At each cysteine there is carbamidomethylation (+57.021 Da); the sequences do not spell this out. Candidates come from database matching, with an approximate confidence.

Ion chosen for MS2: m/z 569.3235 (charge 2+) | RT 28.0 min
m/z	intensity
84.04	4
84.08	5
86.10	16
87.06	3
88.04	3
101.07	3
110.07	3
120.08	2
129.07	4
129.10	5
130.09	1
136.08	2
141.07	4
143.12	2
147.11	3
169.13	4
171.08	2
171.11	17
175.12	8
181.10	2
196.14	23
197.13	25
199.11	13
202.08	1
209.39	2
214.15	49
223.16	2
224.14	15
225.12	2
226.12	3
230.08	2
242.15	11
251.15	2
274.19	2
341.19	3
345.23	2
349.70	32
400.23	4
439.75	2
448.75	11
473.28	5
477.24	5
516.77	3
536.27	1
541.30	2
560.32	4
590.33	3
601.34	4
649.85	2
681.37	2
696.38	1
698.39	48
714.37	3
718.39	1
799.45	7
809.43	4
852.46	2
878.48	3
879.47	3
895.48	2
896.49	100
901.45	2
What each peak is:
896.49	y8
214.15	a2
698.39	y6
349.70	y6++
171.11	internal AV
86.10	immonium L/I
224.14	b2-H2O
199.11	internal PT
242.15	b2
448.75	y8++
175.12	y1
799.45	y7
473.28	y4
601.34	y5
560.32	precursor-H2O++
84.04	immonium Q-NH3
400.23	y7++
879.47	y8-NH3
226.12	internal PQ
878.48	y8-H2O
101.07	a1
341.19	y6-NH3++
439.75	y8-H2O++
225.12	b2-NH3
143.12	internal AV-CO
345.23	y3
274.19	y2
681.37	y6-NH3
181.10	internal PT-H2O
Rank 1: QLPTPQQAVR, very strong, 99%
Mods: none; Calculated mass: 1136.6302 Da; Precursor mass error: +2.0 ppm; Share of listed intensity explained: 75%; Backbone bonds with an ion: 8 of 9; Neutral mass: 1136.632 Da; Residues the ladder does not order: Q1-L2

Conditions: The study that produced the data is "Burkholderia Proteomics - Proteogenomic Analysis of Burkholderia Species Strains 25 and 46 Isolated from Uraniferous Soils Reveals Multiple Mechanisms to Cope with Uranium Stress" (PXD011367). The specimen is from Burkholderia sp. H5.7(2011). The sample: strain: SRS-46; genome: SAMN08567954; material: cells; treatment: uranyl nitrate; dose: 1000 µM uranium; time: 1 day; medium: 4 M medium with 0.04% yeast extract. Protease: trypsin. Tandem mass spectra were obtained on Q Exactive.